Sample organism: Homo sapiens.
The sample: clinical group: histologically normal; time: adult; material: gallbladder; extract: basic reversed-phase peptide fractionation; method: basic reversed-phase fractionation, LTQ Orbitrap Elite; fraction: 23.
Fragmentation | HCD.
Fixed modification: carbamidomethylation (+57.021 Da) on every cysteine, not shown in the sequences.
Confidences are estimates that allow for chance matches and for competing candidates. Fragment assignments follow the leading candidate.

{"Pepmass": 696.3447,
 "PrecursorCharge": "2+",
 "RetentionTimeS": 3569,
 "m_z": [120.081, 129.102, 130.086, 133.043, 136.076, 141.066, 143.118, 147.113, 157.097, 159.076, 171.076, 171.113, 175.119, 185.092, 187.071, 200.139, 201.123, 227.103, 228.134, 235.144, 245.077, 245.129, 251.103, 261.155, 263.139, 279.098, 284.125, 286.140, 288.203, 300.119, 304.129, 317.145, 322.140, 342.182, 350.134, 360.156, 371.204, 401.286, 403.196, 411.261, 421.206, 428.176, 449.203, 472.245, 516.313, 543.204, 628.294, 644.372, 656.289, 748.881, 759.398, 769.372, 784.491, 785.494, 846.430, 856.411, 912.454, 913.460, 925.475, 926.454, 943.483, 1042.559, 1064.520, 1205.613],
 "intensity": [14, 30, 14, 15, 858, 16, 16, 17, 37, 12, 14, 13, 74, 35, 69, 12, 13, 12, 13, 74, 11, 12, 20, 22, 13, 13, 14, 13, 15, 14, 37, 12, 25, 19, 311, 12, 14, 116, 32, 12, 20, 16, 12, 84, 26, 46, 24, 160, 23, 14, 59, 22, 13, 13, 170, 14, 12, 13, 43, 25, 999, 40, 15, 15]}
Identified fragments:
y1 +R 175.12
y2 +L 288.20
y3 +L 401.29
y4 +D 516.31
y5 +Q 644.37
y6 +D 759.40
y7 +S 846.43
y8 +P 943.48
y8++ 472.25
y9 +V 1042.56
y10 +Y 1205.61
b2 +AD 187.07
b3 +Y 350.13
b4 +V 449.20
y8-H2O 925.48
y8-NH3 926.45
a2 159.08
a3 322.14
a4 421.21
int(PS-CO) 157.10
int(PS) 185.09
int(YV-CO) 235.14
int(DY-CO) 251.10
int(YV) 263.14
int(DY) 279.10
int(PSD) 300.12
int(PSDQ) 428.18
int(PSDQD) 543.20
int(PSDQDL) 656.29
imm Y 136.08
Putative peptide: ADYVPSDQDLLR
Match confidence: very high
Close rivals: none close
Modified residues: none
Molecular formula: C60H94N16O22
Share of listed intensity explained: 86%
Bonds covered: 10 of 11
From protein: Guanine nucleotide-binding protein G(s) subunit alpha isoforms short (GNAS, P63092)
Protein's organism: Homo sapiens
Measured neutral mass: 1390.675 Da
Residues the ladder does not order: A1-D2